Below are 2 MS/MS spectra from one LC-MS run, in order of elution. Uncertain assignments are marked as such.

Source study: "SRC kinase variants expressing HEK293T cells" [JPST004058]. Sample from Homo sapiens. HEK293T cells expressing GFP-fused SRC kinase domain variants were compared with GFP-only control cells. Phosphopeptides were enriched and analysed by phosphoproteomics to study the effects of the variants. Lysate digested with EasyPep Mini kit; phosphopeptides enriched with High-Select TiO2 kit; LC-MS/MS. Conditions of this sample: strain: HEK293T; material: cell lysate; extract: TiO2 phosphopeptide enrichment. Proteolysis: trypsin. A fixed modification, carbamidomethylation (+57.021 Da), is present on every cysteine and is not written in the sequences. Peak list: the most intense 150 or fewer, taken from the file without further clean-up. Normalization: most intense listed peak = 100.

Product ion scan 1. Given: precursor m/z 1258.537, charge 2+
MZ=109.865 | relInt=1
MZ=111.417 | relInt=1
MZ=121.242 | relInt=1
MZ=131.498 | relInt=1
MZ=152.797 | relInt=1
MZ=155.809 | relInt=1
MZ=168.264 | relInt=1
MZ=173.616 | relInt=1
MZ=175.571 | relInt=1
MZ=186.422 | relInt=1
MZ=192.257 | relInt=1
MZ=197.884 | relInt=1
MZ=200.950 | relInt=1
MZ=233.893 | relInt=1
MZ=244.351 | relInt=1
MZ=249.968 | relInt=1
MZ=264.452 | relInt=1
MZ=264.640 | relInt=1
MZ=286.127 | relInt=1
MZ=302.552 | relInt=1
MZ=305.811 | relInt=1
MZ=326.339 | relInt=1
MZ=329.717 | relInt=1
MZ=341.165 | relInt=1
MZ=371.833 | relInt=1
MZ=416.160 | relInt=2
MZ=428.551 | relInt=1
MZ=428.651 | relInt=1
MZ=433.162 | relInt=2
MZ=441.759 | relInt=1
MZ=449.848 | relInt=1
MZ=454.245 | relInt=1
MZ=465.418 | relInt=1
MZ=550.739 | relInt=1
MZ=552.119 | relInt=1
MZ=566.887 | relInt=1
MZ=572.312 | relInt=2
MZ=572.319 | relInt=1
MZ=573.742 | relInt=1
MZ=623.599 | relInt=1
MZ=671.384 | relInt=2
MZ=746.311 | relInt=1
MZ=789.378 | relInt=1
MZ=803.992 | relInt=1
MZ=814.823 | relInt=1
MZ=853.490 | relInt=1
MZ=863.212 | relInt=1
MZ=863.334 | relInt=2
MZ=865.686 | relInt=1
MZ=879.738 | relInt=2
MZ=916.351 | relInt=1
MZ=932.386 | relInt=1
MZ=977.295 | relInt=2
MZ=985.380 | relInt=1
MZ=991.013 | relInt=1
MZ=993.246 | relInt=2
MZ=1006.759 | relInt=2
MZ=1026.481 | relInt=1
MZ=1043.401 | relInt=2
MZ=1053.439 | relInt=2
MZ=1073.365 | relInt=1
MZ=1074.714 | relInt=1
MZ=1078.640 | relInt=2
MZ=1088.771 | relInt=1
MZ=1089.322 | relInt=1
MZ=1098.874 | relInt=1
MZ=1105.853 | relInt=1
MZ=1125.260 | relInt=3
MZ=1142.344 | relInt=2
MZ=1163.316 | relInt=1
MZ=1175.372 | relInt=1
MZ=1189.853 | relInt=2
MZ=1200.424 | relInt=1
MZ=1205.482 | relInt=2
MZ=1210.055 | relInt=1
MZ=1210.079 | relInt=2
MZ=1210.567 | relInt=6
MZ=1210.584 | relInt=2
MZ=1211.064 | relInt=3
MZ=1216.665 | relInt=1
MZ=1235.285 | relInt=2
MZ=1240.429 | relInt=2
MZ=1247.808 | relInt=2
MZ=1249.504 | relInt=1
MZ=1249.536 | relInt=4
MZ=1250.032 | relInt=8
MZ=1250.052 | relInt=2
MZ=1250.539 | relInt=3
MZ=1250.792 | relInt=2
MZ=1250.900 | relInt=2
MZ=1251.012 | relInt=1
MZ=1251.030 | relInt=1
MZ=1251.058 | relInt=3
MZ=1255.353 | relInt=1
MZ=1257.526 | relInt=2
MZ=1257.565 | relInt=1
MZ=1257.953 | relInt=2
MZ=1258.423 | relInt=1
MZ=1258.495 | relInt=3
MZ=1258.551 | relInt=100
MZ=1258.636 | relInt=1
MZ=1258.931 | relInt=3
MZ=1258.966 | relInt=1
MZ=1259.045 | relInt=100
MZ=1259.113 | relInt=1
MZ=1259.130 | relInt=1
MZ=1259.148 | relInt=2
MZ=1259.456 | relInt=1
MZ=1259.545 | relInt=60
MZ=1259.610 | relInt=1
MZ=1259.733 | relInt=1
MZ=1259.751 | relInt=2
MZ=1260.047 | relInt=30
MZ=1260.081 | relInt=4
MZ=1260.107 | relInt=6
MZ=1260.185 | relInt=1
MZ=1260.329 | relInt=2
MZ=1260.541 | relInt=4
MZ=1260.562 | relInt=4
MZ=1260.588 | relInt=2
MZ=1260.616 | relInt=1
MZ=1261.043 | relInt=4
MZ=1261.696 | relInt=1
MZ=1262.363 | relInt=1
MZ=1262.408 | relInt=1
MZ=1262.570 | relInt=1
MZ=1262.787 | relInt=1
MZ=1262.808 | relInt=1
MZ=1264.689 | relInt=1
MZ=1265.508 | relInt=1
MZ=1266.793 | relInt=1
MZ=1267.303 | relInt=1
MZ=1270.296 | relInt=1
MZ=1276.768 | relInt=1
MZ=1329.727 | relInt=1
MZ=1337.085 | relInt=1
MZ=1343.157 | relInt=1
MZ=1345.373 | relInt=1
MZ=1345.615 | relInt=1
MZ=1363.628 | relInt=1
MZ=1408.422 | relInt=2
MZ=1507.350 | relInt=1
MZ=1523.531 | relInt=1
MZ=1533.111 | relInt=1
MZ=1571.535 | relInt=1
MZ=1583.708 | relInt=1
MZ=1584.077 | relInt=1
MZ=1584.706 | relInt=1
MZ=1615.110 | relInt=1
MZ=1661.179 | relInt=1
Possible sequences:
#1 EESSELEQPFAQDTSS(ph)VGPDRK	30%
#2 EESSELEQPFAQDTS(ph)SVGPDRK	15%
#3 EESSELEQPFAQDT(ph)SSVGPDRK	15%
Assigned peaks (best match): 433.162 is b4; 572.312 is y5; 671.384 is y6; 932.386 is b8; 1026.481 is y9; 1249.536 is parent-H2O 2+; 1250.032 is parent-NH3 2+; 1250.539 is parent-NH3 2+ isotope; 1258.551 is parent 2+; 1584.706 is y14

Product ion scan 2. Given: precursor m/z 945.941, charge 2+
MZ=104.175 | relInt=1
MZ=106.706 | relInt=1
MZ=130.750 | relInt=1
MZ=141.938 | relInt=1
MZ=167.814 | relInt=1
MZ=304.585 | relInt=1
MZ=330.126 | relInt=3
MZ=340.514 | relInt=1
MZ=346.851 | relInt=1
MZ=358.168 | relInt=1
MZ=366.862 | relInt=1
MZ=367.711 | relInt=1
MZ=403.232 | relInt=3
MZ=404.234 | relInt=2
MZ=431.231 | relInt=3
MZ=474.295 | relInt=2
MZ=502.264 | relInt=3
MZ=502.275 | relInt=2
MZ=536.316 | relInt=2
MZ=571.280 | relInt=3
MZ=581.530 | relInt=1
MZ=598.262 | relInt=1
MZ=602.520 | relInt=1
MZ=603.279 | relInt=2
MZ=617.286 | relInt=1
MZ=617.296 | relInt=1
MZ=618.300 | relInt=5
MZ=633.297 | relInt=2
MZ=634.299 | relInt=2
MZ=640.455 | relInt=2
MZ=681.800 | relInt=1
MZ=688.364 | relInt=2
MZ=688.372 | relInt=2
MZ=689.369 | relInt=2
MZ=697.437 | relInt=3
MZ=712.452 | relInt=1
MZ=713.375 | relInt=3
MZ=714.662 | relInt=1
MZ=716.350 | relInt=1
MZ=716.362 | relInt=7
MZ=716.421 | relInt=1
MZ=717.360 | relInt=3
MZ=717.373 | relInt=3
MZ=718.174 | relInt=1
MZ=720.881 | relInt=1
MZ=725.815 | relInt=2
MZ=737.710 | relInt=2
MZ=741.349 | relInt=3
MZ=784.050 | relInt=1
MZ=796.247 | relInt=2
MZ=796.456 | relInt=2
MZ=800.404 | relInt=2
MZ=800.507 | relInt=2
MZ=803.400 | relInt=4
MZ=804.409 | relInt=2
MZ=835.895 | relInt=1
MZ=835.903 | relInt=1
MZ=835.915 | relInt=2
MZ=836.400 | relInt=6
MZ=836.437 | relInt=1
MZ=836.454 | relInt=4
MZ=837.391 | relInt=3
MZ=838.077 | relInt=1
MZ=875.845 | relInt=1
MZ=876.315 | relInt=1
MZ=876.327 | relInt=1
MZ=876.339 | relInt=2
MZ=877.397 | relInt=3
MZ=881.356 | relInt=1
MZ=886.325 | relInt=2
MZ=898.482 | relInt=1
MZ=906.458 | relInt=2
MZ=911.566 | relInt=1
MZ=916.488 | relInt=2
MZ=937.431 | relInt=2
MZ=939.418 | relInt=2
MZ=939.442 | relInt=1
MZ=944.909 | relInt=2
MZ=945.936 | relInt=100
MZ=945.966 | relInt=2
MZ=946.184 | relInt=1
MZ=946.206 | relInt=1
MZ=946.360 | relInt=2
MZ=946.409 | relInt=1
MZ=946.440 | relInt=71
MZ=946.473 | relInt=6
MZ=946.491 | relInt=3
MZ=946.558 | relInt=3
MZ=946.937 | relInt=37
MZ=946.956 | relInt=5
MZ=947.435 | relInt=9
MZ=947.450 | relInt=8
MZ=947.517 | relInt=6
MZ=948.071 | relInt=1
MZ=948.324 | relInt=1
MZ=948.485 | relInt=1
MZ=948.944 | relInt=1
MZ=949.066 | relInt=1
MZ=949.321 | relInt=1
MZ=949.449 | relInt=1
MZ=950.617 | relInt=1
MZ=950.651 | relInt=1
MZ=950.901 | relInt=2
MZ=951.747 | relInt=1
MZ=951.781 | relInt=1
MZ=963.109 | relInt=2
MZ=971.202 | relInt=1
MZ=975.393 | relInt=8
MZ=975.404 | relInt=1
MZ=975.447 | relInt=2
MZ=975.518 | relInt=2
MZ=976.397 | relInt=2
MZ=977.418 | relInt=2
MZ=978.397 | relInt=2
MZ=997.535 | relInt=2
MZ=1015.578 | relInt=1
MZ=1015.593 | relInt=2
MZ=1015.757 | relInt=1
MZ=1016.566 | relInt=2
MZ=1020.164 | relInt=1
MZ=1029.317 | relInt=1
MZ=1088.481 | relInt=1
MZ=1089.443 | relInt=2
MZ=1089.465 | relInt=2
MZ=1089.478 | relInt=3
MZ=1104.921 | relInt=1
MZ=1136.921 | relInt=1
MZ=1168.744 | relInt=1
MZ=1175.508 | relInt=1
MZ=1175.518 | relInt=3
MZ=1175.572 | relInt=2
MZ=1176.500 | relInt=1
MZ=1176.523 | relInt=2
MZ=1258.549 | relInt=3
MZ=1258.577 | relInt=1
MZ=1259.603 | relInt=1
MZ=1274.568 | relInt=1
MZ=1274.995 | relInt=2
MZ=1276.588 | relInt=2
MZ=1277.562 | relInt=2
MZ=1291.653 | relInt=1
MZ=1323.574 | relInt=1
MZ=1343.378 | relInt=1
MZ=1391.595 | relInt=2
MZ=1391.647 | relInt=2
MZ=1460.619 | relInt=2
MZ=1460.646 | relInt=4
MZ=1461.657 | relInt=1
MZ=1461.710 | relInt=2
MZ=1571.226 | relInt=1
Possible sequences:
#1 YGPIADVSIVY(ph)DQQSR	99%
Modifications: phosphorylation on Y11 | Backbone bonds with an ion: 9 of 15 | Organism: Homo sapiens
Assigned peaks: 403.232 is a4; 431.231 is b4; 502.264 is b5; 617.296 is b6; 633.297 is y5; 688.372 is a7; 716.362 is b7; 717.360 is b7 isotope; 803.400 is b8; 804.409 is b8 isotope; 835.895 is y14 2+; 876.327 is y6; 916.488 is b9; 937.431 is parent-NH3 2+; 945.936 is parent 2+; 975.393 is y7; 997.535 is b10-H2O; 1088.481 is y8; 1175.518 is y9; 1176.523 is y9 isotope; 1258.577 is b11; 1274.568 is y10; 1460.646 is y12; 1461.657 is y12 isotope